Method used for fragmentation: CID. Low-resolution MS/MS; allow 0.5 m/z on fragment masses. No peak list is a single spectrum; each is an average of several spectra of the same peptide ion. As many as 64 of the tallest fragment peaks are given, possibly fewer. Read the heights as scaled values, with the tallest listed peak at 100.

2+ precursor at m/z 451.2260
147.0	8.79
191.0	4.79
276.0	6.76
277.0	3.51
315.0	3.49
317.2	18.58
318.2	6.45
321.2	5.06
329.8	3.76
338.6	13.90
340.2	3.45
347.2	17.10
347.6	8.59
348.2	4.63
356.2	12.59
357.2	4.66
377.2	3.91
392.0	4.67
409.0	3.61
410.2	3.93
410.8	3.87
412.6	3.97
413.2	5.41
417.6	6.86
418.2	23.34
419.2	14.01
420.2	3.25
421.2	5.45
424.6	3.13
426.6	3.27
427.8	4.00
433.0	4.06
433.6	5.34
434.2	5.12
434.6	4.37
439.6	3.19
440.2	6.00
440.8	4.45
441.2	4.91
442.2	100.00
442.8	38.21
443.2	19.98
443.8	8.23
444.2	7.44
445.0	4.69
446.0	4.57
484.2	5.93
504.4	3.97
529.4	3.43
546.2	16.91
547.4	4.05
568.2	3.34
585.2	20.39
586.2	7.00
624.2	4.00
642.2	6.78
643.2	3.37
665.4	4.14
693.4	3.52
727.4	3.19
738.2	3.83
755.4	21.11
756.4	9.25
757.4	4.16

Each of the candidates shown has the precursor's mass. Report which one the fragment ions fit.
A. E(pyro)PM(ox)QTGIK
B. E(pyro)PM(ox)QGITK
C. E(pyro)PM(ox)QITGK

Answer: A

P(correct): 0.99
Assigned peaks: 147.0 (y1), 191.0 (b2-H2O), 317.2 (y3), 347.2 (y6²⁺), 356.2 (b3), 418.2 (y4), 442.2 (precursor-H2O²⁺), 484.2 (b4), 546.2 (y5), 568.2 (b5-NH3), 585.2 (b5), 586.2 (b5+i), 624.2 (b6-H2O), 642.2 (b6), 643.2 (b6+i), 693.4 (y6), 755.4 (b7), 756.4 (b7+i)